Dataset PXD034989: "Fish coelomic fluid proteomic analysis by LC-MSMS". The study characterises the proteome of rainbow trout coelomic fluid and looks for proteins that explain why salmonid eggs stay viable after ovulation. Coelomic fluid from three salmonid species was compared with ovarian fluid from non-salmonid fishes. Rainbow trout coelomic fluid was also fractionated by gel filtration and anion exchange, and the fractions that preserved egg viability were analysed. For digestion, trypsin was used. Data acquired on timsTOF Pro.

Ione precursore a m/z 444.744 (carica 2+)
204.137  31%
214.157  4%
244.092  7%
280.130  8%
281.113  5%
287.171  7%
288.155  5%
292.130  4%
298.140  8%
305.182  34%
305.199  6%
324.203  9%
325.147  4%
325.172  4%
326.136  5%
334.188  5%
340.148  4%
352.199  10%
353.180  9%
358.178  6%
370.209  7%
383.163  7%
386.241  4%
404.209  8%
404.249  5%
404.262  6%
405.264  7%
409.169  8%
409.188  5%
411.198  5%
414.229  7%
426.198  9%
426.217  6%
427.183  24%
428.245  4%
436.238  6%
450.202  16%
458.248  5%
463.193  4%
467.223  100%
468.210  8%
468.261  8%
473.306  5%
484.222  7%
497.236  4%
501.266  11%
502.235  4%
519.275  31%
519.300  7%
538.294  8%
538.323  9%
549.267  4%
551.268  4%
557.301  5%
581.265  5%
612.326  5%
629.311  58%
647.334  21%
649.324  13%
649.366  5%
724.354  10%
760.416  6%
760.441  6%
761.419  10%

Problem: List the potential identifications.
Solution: QLQDVTGK [99%]

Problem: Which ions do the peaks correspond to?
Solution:
467.223 b4-H2O
305.182 y3
519.275 y5
204.137 y2
647.334 y6
501.266 y5-H2O
724.354 b7-H2O
352.199 b3-H2O
353.180 b3-NH3
468.210 b4-NH3
287.171 y3-H2O
370.209 b3
244.092 int QD
760.416 y7
288.155 y3-NH3
404.249 y4
214.157 a2
386.241 y4-H2O

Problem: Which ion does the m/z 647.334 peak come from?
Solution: The m/z 647.334 peak is y6, meaning the last 6 residues (QDVTGK), charge 1+.

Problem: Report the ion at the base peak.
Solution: The identity of the m/z 467.223 peak is b4-H2O: the first 4 residues (QLQD), charge 1+ after loss of water.